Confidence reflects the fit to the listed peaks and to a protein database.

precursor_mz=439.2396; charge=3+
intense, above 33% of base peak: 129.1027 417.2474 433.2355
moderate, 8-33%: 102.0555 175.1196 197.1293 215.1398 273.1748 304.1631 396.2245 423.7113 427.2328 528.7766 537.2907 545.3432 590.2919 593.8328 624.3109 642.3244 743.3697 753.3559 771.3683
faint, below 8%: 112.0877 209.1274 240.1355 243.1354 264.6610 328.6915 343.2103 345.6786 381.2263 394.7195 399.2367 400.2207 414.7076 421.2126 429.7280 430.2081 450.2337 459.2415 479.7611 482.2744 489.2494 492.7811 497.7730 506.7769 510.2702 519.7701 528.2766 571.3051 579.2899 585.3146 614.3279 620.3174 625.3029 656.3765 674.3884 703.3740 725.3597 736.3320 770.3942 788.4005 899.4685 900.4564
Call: ELRENEKIER
Match confidence: 99%
Chemical formula: C54H94N18O20 | Share of listed intensity explained: 76% | Bond coverage: 9 of 9 | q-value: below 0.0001 | Protein's organism: Methanococcus maripaludis | Neutral mass: 1314.697 Da
Annotated peaks: 102.0555 (a_1), 112.0877 (imm R-NH3), 175.1196 (y_1), 209.1274 (y_3^2), 215.1398 (a_2), 243.1354 (b_2), 264.6610 (y_4-NH3^2), 273.1748 (y_4^2), 304.1631 (y_2), 328.6915 (y_5-H2O^2), 381.2263 (b_3-H2O), 394.7195 (y_6^2), 396.2245 (y_9^3), 399.2367 (b_3), 400.2207 (y_3-NH3), 417.2474 (y_3), 433.2355 (prec-H2O^3), 450.2337 (b_7^2), 459.2415 (y_7^2), 497.7730 (b_8-H2O^2), 506.7769 (b_8^2), 510.2702 (b_4-H2O), 528.2766 (b_4), 528.7766 (y_8-NH3^2), 537.2907 (y_8^2), 545.3432 (y_4), 585.3146 (y_9-NH3^2), 593.8328 (y_9^2), 614.3279 (a_5), 624.3109 (b_5-H2O), 625.3029 (b_5-NH3), 642.3244 (b_5), 656.3765 (y_5-H2O), 674.3884 (y_5), 743.3697 (a_6), 753.3559 (b_6-H2O), 771.3683 (b_6), 899.4685 (b_7)

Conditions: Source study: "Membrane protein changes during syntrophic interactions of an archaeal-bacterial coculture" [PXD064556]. Species listed for the study: Nitratidesulfovibrio vulgaris str. Hildenborough and Methanococcus maripaludis S2. The peptides result from digestion with trypsin. Fragmentation was carried out by HCD, with Orbitrap Exploris 480 as the instrument.